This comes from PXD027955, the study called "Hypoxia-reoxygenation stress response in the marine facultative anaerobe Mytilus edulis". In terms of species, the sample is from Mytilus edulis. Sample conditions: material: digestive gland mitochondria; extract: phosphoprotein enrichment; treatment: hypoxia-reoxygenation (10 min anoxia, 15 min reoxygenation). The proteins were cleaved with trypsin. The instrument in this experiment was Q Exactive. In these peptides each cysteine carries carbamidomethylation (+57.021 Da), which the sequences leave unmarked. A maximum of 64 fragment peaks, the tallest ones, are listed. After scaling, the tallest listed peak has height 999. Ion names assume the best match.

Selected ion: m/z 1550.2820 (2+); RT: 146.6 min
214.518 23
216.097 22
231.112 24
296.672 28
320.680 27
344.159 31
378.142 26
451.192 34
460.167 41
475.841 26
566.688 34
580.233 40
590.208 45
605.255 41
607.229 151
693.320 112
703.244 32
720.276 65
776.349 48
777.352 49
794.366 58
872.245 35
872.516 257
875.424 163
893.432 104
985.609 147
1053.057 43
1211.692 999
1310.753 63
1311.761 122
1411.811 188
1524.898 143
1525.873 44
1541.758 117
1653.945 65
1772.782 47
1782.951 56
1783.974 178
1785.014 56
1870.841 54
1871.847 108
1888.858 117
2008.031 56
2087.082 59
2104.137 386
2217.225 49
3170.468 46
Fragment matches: 872.516 (y8), 985.609 (y9 +L), 1211.692 (y11 +PE), 1310.753 (y12 +V), 1411.811 (y13 +T), 1524.898 (y14 +L), 1653.945 (y15 +E), 1782.951 (y16 +E), 2104.137 (y19 +PSH), 2217.225 (y20 +L), 605.255 (b5), 720.276 (b6 +D), 1888.858 (b16), 2087.082 (y19-NH3), 344.159 (b3-H2O), 703.244 (b6-NH3), 1772.782 (b15-NH3), 1870.841 (b16-H2O), 1871.847 (b16-NH3), 1541.758 (precursor-NH3++), 216.097 (int. TN), 451.192 (int. PSHE), 460.167 (int. TNED), 580.233 (int. PSHEE), 693.320 (int. PSHEEL)
Putative peptide: (+42.01)-AFTNEDYLPSHEELTVPELPLTSSVLR
Reliability: 90%
PTMs: acetylation on the N-terminus
Elemental formula: C139H215N33O47
Calculated mass: 3098.5448 Da
Intensity explained: 70%
Backbone bonds with an ion: 12 of 26
Measured neutral mass: 3098.549 Da